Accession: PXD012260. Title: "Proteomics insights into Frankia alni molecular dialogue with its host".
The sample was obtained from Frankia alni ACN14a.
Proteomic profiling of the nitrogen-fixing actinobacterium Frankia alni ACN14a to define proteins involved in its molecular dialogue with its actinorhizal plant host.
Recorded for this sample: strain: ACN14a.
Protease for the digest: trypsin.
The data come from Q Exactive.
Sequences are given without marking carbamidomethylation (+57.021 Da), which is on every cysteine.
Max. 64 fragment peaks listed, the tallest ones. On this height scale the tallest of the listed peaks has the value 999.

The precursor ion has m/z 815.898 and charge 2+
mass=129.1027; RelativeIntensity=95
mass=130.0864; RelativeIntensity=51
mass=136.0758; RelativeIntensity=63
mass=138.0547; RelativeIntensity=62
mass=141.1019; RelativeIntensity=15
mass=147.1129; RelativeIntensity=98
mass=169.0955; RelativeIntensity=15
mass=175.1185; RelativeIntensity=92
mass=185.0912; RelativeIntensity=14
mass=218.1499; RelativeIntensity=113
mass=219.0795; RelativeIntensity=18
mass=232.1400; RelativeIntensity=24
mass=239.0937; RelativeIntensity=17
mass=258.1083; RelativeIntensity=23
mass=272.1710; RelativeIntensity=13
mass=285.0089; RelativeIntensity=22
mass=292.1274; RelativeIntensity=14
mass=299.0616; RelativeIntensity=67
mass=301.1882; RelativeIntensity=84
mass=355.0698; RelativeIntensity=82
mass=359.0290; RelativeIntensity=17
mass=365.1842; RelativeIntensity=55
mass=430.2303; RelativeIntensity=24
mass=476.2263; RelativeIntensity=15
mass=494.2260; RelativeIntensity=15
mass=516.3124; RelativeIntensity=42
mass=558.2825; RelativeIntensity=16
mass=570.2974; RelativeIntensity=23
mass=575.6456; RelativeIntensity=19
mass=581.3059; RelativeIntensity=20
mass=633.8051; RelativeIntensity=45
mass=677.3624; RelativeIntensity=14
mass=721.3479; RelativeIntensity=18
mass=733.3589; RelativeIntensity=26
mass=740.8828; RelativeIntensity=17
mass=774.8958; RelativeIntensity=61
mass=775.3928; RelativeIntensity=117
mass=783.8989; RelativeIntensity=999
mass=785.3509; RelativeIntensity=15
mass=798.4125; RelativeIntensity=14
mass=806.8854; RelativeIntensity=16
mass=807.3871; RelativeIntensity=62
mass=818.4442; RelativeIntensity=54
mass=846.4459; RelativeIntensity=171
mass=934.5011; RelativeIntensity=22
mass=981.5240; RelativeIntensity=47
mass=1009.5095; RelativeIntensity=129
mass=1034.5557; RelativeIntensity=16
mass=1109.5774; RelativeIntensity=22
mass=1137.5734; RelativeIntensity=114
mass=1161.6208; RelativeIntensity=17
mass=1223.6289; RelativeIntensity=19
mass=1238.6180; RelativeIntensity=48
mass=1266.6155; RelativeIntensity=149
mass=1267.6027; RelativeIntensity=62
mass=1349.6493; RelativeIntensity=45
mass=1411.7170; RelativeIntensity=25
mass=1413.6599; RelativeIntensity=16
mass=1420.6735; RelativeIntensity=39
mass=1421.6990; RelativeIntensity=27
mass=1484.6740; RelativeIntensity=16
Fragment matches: 147.1129: y1, 218.1499: y2, 365.1842: y3, 494.2260: y4, 785.3509: y6, 570.2974: b5, 733.3589: b6, 846.4459: b7, 1009.5095: b8, 1137.5734: b9, 1266.6155: b10, 633.8051: b10++, 1413.6599: b11, 1484.6740: b12, 129.1027: y1-H2O, 130.0864: y1-NH3, 301.1882: y3-CH4SO, 430.2303: y4-CH4SO, 476.2263: y4-H2O, 721.3479: y6-CH4SO, 1349.6493: b11-CH4SO, 1109.5774: a9, 1238.6180: a10, 783.8989: parent-CH4SO++, 806.8854: parent-H2O++, 807.3871: parent-NH3++, 136.0758: imm. Y
Match: RLGNEYLYQEM[Oxidation]AK - 99%
Matched intensity: 69%; Bond coverage: 8 of 12; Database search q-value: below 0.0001; From protein: 4Fe-4S ferredoxin-type domain-containing protein (FRAAL6636, Q0RBC7); Precursor neutral mass: 1629.781 Da